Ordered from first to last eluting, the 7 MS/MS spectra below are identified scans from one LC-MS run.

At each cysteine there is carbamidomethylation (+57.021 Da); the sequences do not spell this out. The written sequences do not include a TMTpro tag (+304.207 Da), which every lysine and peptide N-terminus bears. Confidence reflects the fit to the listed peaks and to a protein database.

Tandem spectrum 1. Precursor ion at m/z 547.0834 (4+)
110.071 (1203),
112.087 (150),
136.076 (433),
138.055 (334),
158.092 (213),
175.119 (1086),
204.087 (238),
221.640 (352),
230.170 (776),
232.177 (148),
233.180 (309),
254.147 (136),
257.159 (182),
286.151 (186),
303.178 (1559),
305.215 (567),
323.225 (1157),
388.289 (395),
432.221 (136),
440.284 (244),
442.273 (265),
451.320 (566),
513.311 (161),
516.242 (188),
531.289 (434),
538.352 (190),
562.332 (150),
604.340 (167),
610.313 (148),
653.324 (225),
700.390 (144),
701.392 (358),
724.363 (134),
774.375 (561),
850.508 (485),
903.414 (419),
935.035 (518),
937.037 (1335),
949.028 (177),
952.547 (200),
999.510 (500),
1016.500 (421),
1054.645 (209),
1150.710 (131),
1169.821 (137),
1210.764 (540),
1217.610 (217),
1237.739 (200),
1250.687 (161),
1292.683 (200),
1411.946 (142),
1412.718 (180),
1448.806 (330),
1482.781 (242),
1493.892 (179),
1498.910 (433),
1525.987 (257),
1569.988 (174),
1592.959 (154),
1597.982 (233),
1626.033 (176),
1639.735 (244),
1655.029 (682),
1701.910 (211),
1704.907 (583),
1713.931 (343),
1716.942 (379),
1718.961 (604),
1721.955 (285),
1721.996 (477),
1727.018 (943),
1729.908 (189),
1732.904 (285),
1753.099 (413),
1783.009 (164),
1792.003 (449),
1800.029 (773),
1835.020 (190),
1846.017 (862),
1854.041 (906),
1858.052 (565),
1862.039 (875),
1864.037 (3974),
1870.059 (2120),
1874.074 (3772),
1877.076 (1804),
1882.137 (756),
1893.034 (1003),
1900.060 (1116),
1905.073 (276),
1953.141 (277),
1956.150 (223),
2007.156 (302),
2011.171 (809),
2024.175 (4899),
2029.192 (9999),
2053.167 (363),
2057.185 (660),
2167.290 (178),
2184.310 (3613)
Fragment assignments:
m/z 175.119: y1+
m/z 303.178: y2+
m/z 432.221: y3+
m/z 531.289: y4+
m/z 774.375: y6+
m/z 903.414: y7+
m/z 1016.500: y8+
m/z 1448.806: y9+
m/z 1169.821: b2+
m/z 1411.946: b4+
m/z 1525.987: b5+
m/z 1655.029: b6+
m/z 158.092: y1-NH3+
m/z 286.151: y2-NH3+
m/z 112.087: Imm-R-NH3
m/z 305.215: intact tag
Proposed sequence: KKLENEVEQR
Conf.: 90%
Lower-ranked matches: n/a
Residues the ladder does not order: none

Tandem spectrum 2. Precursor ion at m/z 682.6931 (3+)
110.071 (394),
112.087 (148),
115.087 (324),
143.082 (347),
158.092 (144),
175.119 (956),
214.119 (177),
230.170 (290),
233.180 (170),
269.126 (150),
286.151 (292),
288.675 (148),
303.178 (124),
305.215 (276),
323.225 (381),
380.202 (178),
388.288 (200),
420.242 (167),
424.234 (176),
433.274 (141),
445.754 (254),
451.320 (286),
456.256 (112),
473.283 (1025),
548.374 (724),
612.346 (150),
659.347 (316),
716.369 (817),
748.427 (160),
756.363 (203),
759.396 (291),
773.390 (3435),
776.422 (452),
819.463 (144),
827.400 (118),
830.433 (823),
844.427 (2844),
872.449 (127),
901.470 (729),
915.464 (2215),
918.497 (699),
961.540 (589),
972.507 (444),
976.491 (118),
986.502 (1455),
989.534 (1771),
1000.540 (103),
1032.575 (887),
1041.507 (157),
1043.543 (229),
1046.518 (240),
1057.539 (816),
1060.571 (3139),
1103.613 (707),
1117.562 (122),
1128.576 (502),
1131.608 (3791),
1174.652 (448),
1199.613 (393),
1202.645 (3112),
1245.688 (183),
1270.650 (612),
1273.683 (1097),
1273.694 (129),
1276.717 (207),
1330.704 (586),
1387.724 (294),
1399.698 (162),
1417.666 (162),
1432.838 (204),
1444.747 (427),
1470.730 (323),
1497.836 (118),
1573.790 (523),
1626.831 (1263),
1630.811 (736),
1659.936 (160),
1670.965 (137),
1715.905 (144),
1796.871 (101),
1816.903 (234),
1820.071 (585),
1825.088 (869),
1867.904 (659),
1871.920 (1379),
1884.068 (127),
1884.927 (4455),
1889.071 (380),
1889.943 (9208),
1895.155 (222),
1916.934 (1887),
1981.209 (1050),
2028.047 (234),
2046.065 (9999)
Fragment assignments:
m/z 175.119: y1+
m/z 303.178: y2+
m/z 473.283: y4+
m/z 659.347: y6+
m/z 716.369: y7+
m/z 773.390: y8+
m/z 844.427: y9+
m/z 915.464: y10+
m/z 986.502: y11+
m/z 1057.539: y12+
m/z 1128.576: y13+
m/z 1199.613: y14+
m/z 1270.650: y15+
m/z 1399.698: y16+
m/z 1470.730: y17+
m/z 1626.831: y18+
m/z 420.242: b1+
m/z 288.675: b2++
m/z 776.422: b4+
m/z 424.234: b5++
m/z 918.497: b6+
m/z 989.534: b7+
m/z 1060.571: b8+
m/z 1131.608: b9+
m/z 1202.645: b10+
m/z 1273.683: b11+
m/z 1330.704: b12+
m/z 1387.724: b13+
m/z 1444.747: b14+
m/z 1573.790: b15+
m/z 1630.811: b16+
m/z 872.449: b17++
m/z 158.092: y1-NH3+
m/z 286.151: y2-NH3+
m/z 456.256: y4-NH3+
m/z 756.363: y8-NH3+
m/z 827.400: y9-NH3+
m/z 759.396: b4-NH3+
m/z 380.202: b4-NH3++
m/z 830.433: b5-NH3+
m/z 901.470: b6-NH3+
m/z 972.507: b7-NH3+
m/z 1043.543: b8-NH3+
m/z 748.427: a4+
m/z 961.540: a7+
m/z 1032.575: a8+
m/z 1103.613: a9+
m/z 1174.652: a10+
m/z 1245.688: a11+
m/z 2046.065: p+
m/z 115.087: internal AA-CO
m/z 143.082: internal AA
m/z 214.119: internal AAA
m/z 112.087: Imm-R-NH3
m/z 305.215: intact tag
Proposed sequence: DRAEAAAAAAAGGGEGLQR
Conf.: 99%
Lower-ranked matches: n/a
Residues the ladder does not order: none

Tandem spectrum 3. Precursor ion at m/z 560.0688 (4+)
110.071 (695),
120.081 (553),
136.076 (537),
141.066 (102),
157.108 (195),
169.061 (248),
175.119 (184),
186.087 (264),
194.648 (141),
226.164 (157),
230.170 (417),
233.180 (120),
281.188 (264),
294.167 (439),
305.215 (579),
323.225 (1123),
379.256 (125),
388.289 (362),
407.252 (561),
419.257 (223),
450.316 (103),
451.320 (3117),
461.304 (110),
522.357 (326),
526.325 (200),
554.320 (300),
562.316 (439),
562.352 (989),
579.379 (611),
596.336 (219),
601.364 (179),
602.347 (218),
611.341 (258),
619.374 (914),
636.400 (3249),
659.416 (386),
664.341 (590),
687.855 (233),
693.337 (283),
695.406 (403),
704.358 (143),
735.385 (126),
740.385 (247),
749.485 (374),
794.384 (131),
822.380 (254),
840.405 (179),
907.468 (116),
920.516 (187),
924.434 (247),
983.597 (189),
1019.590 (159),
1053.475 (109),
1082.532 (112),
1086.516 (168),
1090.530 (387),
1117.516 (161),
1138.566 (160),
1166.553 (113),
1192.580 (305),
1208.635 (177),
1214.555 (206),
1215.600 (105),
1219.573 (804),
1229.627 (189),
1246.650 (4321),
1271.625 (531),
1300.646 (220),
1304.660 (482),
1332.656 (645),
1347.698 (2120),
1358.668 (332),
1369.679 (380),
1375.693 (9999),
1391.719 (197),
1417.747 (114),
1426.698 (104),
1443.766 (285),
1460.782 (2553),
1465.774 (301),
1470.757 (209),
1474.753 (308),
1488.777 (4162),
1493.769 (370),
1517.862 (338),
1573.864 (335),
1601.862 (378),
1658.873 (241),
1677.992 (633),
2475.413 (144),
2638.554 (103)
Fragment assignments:
m/z 451.320: y1+
m/z 226.164: y1++
m/z 579.379: y2+
m/z 636.400: y3+
m/z 749.485: y4+
m/z 1246.650: b8+
m/z 1375.693: b9+
m/z 1488.777: b10+
m/z 1601.862: b11+
m/z 1658.873: b12+
m/z 562.352: y2-NH3+
m/z 619.374: y3-NH3+
m/z 1229.627: b8-NH3+
m/z 1358.668: b9-NH3+
m/z 1470.757: b10-H2O+
m/z 1347.698: a9+
m/z 1460.782: a10+
m/z 1573.864: a11+
m/z 186.087: internal GQ
m/z 110.071: Imm-H
m/z 120.081: Imm-F
m/z 305.215: intact tag
Proposed sequence: RHIFGESDELIGQK
Conf.: 90%
Lower-ranked matches: n/a
Residues the ladder does not order: R1-D8

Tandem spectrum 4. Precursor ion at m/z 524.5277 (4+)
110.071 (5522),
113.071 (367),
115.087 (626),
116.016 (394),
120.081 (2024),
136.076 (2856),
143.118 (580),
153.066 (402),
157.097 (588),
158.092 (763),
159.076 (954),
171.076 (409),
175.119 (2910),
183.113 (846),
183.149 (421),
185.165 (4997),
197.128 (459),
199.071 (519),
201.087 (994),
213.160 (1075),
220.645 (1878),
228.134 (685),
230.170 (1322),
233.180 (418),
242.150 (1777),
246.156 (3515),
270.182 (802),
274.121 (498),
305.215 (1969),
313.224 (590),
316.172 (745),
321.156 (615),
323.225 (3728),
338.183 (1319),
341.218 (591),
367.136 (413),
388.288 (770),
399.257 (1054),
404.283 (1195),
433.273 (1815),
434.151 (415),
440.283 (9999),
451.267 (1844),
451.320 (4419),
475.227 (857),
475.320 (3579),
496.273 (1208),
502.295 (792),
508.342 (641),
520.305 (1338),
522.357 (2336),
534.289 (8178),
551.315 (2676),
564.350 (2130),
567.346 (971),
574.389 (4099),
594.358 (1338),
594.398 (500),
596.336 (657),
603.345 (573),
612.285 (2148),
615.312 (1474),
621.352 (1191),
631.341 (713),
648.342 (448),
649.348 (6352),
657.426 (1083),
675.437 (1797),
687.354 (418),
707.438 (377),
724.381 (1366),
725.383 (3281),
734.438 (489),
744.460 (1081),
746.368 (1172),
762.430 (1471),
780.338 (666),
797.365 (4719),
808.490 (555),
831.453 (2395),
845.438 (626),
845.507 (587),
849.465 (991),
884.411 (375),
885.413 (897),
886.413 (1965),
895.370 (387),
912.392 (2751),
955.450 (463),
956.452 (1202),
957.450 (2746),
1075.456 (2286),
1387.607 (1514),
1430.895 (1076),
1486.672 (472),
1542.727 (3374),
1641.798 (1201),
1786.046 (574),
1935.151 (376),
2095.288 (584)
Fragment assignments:
m/z 175.119: y1+
m/z 246.156: y2+
m/z 475.227: y4+
m/z 612.285: y5+
m/z 797.365: y7+
m/z 912.392: y8+
m/z 1075.456: y9+
m/z 574.389: b3+
m/z 158.092: y1-NH3+
m/z 780.338: y7-NH3+
m/z 895.370: y8-NH3+
m/z 228.134: internal VGA
m/z 242.150: internal GAI
m/z 341.218: internal VGAI
m/z 367.136: internal HND
m/z 110.071: Imm-H
m/z 136.076: Imm-Y
m/z 305.215: intact tag
Proposed sequence: LVGAIVYYDGQHNDAR
Conf.: 90%
Lower-ranked matches: LGVAIVYYDGQHNDAR (5%)
The order of two neighbouring residues is in doubt.
Residues the ladder does not order: L1-G3, A4-Y7, G10-Q11, N13-D14
Likely co-fragmented peptide: YM(ox)ACCLLYR, charge 3, m/z 523.92; its peaks: y2+ 338.183, y3+ 451.267, y4+ 564.350, b2+ 615.312, y5+ 724.381, y6+ 884.411, y7+ 955.450

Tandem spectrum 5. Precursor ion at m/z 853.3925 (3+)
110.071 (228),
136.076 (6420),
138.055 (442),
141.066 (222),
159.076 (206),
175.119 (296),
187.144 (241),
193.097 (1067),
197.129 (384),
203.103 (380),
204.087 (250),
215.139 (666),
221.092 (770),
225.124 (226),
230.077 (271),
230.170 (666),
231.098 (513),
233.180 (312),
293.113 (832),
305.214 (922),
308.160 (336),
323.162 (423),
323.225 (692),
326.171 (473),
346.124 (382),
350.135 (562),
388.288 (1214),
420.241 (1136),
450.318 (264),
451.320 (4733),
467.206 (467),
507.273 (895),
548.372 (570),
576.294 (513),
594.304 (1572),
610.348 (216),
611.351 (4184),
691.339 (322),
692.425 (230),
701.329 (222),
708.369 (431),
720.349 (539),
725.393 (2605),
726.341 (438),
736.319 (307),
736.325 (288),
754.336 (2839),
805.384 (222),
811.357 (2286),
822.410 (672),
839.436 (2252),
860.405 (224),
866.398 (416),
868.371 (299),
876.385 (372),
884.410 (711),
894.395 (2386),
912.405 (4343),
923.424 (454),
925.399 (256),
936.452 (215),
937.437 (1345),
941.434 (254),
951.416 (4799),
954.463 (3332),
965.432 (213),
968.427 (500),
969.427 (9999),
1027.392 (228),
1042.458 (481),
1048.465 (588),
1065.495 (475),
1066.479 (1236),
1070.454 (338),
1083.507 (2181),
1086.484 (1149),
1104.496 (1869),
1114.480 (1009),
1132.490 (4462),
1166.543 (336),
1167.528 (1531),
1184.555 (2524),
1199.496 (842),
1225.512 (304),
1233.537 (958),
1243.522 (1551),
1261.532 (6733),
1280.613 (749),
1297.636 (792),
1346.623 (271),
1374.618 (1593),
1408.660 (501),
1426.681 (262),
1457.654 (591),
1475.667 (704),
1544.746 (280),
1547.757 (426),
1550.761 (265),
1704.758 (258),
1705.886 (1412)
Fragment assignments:
m/z 451.320: y1+
m/z 611.351: y2+
m/z 725.393: y3+
m/z 839.436: y4+
m/z 954.463: y5+
m/z 1083.507: y6+
m/z 1184.555: y7+
m/z 1297.636: y8+
m/z 1426.681: y9+
m/z 420.241: b1+
m/z 507.273: b2+
m/z 594.304: b3+
m/z 754.336: b4+
m/z 811.357: b5+
m/z 912.405: b6+
m/z 969.427: b7+
m/z 1132.490: b8+
m/z 1261.532: b9+
m/z 1374.618: b10+
m/z 1475.667: b11+
m/z 708.369: y3-NH3+
m/z 822.410: y4-NH3+
m/z 936.452: y5-H2O+
m/z 937.437: y5-NH3+
m/z 1065.495: y6-H2O+
m/z 1066.479: y6-NH3+
m/z 1166.543: y7-H2O+
m/z 1167.528: y7-NH3+
m/z 1280.613: y8-NH3+
m/z 1408.660: y9-H2O+
m/z 576.294: b3-H2O+
m/z 736.325: b4-H2O+
m/z 894.395: b6-H2O+
m/z 951.416: b7-H2O+
m/z 1114.480: b8-H2O+
m/z 1243.522: b9-H2O+
m/z 1457.654: b11-H2O+
m/z 726.341: a4+
m/z 884.410: a6+
m/z 941.434: a7+
m/z 1104.496: a8+
m/z 1233.537: a9+
m/z 1346.623: a10+
m/z 141.066: internal GT-H2O
m/z 159.076: internal GT
m/z 187.144: internal LT-CO
m/z 193.097: internal GY-CO
m/z 197.129: internal LT-H2O
m/z 203.103: internal TE-CO
m/z 215.139: internal LT
m/z 221.092: internal GY
m/z 230.077: internal DN
m/z 231.098: internal TE
m/z 293.113: internal YE
m/z 346.124: internal TED
m/z 350.135: internal GYE
m/z 136.076: Imm-Y
m/z 305.214: intact tag
Proposed sequence: DSSCGTGYELTEDNNCK
Conf.: 99%
Lower-ranked matches: n/a
Residues the ladder does not order: none

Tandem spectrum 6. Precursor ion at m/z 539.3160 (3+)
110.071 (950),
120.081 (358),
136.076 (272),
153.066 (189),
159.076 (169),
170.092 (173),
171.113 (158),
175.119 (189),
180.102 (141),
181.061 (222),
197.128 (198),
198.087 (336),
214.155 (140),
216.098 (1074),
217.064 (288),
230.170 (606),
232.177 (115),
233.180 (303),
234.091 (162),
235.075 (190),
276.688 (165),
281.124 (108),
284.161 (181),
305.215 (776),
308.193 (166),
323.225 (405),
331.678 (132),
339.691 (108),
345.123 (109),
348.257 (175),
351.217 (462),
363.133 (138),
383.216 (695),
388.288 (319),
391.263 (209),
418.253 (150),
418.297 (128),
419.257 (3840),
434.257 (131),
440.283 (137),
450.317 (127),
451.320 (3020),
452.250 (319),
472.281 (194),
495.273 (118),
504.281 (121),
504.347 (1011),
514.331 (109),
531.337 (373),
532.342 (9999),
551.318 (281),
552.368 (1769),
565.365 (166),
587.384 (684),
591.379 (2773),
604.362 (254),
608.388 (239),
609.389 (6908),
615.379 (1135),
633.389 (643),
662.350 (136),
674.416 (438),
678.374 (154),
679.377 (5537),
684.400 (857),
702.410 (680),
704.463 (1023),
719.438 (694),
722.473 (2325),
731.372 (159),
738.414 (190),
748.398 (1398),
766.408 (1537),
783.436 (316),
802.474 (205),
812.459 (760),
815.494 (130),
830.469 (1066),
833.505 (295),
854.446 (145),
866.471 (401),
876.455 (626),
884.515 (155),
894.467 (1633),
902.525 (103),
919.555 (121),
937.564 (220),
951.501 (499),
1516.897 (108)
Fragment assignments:
m/z 451.320: y1+
m/z 552.368: y2+
m/z 276.688: y2++
m/z 609.389: y3+
m/z 722.473: y4+
m/z 937.564: y6+
m/z 419.257: b1+
m/z 532.342: b2+
m/z 679.377: b3+
m/z 766.408: b4+
m/z 894.467: b5+
m/z 591.379: y3-H2O+
m/z 704.463: y4-H2O+
m/z 833.505: y5-NH3+
m/z 919.555: y6-H2O+
m/z 514.331: b2-H2O+
m/z 615.379: b3-CH4SO+
m/z 662.350: b3-NH3+
m/z 702.410: b4-CH4SO+
m/z 748.398: b4-H2O+
m/z 830.469: b5-CH4SO+
m/z 876.455: b5-H2O+
m/z 391.263: a1+
m/z 504.347: a2+
m/z 738.414: a4+
m/z 866.471: a5+
m/z 159.076: internal GT
m/z 171.113: internal LG
m/z 198.087: internal SQ-H2O
m/z 216.098: internal SQ
m/z 217.064: internal M(ox)S-H2O
m/z 235.075: internal M(ox)S
m/z 345.123: internal M(ox)SQ-H2O
m/z 363.133: internal M(ox)SQ
m/z 305.215: intact tag
Proposed sequence: NLM(ox)SQLGTK
Conf.: 99%
Lower-ranked matches: n/a
Residues the ladder does not order: none

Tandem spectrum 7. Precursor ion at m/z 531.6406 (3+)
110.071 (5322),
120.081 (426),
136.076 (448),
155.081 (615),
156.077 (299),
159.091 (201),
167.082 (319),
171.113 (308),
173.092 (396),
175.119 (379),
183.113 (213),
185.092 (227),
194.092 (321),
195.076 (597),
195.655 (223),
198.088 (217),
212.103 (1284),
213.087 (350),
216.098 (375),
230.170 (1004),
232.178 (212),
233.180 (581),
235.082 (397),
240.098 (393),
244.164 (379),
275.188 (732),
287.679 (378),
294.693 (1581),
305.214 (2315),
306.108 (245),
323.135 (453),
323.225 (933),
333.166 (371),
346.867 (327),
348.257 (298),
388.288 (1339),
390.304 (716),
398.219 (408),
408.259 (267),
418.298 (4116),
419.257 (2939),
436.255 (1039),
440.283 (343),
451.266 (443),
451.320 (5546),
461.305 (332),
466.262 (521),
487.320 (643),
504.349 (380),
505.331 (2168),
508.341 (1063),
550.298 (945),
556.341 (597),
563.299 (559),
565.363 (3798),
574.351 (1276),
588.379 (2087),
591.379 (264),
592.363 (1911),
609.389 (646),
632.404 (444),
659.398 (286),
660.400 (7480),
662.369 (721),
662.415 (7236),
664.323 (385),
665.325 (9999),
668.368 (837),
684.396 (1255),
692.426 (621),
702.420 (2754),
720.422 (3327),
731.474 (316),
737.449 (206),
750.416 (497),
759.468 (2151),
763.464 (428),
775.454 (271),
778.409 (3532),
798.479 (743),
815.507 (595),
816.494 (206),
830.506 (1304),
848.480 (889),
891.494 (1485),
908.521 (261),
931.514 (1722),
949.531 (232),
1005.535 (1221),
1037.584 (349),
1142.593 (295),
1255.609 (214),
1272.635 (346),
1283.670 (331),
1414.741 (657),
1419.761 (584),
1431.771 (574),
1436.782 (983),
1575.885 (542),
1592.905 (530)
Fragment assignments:
m/z 451.320: y1+
m/z 588.379: y2+
m/z 294.693: y2++
m/z 702.420: y3+
m/z 815.507: y4+
m/z 408.259: y4++
m/z 436.255: b1+
m/z 550.298: b2+
m/z 665.325: b3+
m/z 778.409: b4+
m/z 891.494: b5+
m/z 1005.535: b6+
m/z 1142.593: b7+
m/z 798.479: y4-NH3+
m/z 750.416: a4+
m/z 1592.905: p+
m/z 110.071: Imm-H
m/z 305.214: intact tag
Proposed sequence: MNDILNHK
Conf.: 99%
Lower-ranked matches: n/a
Residues the ladder does not order: none

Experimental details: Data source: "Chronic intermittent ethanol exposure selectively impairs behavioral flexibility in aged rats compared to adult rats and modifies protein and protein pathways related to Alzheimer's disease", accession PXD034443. Organism(s): Rattus norvegicus. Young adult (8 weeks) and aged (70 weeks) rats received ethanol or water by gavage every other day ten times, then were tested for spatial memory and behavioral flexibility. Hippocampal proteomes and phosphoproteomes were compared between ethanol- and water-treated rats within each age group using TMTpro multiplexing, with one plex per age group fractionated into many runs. Recorded for this sample: material: hippocampus; time: young adult (8 weeks old at start); tmt mix: ethanol gavage and water gavage rats; fraction: 10. The digest was prepared with trypsin. Run on Q Exactive HF.